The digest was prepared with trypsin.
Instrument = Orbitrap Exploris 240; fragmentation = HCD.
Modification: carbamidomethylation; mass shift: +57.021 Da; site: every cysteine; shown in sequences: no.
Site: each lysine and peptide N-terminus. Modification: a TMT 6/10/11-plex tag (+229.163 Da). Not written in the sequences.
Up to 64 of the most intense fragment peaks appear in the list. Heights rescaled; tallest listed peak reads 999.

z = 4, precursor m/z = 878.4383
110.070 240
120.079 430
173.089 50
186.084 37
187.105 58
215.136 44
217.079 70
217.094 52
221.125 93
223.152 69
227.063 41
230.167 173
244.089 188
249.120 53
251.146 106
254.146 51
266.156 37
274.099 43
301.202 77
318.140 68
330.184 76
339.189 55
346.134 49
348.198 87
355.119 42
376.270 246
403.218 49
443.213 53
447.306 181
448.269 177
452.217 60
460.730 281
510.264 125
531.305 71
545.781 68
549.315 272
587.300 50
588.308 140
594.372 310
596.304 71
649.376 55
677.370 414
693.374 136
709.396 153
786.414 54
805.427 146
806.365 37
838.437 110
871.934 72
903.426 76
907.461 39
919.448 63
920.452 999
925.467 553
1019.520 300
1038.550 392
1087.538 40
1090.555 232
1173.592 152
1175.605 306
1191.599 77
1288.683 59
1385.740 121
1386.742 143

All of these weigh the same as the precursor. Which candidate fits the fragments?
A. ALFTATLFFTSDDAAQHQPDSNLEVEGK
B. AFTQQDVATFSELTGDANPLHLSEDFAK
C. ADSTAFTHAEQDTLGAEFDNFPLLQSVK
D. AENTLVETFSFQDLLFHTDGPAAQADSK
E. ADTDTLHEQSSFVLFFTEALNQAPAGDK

The answer is B. b and y ions matched in the spectrum: 2 for A, 21 for B, 2 for C, 3 for D and 2 for E.

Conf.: secure, 99%
Peak labels:
  376.27 y1
  447.31 y2
  594.37 y3
  709.40 y4
  838.44 y5
  925.47 y6
  1038.55 y7
  1175.61 y8
  588.31 y8^2
  1288.68 y9
  1385.74 y10
  693.37 y10^2
  871.93 y14^2
  301.20 b1
  448.27 b2
  549.32 b3
  677.37 b4
  805.43 b5
  920.45 b6
  1019.52 b7
  1090.56 b8
  1191.60 b9
  907.46 y6-H2O
  531.31 b3-H2O
  903.43 b6-NH3
  1173.59 b9-H2O
  649.38 a4
  173.09 internal AT
  186.08 internal AN
  215.14 internal LT
  217.08 internal SE
  221.13 internal FT-CO
  223.15 internal LH-CO
  244.09 internal QD
  249.12 internal FT
  251.15 internal LH
  274.10 internal TGD
  348.20 internal PLH
  110.07 immonium H
  120.08 immonium F
  230.17 tag ion
  1386.74 y10 13C